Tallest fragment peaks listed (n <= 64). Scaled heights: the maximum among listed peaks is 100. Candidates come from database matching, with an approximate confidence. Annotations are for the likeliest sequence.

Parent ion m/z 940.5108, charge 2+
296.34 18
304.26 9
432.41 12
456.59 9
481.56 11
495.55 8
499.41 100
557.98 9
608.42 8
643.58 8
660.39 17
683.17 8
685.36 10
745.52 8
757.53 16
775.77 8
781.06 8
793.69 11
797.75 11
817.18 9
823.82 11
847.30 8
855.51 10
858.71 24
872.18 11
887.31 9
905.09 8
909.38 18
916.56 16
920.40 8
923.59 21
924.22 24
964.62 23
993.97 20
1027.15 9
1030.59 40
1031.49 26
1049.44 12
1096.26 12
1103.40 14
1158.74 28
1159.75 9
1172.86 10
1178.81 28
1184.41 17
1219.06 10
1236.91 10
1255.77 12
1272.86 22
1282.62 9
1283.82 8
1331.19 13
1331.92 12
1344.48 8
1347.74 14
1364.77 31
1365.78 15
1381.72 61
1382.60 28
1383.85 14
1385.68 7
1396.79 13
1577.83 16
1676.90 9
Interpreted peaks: y5 499.41, b5 608.42, y7 745.52, y15(2+) 793.69, y9 916.56, b8 964.62, y10 1030.59, y10 M+1 1031.49, y11 1158.74, y11 M+1 1159.75, y12-NH3 1255.77, y12 1272.86, b11 1282.62, b11 M+1 1283.82, b12-NH3 1364.77, b12-NH3 M+1 1365.78, b12 1381.72, b12 M+1 1382.60, y13 1385.68, b14 1577.83, b15 1676.90
Peptide: FFAELNKNGNFVPVVGK [99%]
Calculated mass: 1878.9992 Da
Matched intensity: 48%
Cleavages seen: 11 of 16
Order not fixed by the main ion series: A3-E4, G9-N10, P13-V14, G16-K17

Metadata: Conditions of this sample: material: root nodule bacteroids. The protease here was trypsin. Fragmentation: CID; instrument: LTQ Orbitrap. Fragments were measured at unit resolution, so match them within 0.5 m/z.